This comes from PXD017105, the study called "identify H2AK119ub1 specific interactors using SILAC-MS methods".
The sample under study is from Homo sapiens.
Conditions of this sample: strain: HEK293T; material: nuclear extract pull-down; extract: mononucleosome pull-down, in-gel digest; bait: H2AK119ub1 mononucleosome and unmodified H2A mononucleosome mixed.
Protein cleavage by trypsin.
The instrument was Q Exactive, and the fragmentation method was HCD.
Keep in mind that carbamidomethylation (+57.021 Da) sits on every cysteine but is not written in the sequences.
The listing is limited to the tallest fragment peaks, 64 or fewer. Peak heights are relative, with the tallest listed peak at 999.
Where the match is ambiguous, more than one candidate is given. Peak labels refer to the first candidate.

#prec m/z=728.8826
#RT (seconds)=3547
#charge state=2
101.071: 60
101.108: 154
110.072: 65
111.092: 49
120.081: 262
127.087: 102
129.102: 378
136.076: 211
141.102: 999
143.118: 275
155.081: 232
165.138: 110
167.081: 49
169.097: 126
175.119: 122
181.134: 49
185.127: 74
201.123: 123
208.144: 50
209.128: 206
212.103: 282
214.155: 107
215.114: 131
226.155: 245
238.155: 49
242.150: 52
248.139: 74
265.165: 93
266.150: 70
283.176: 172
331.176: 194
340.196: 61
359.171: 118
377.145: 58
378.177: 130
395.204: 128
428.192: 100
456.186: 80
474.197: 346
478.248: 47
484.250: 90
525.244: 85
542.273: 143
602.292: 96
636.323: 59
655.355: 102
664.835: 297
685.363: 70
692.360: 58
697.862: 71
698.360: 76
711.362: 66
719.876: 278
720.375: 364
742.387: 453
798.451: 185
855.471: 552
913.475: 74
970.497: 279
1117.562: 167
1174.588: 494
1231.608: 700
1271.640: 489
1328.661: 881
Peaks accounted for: -
Suggested sequence: unidentified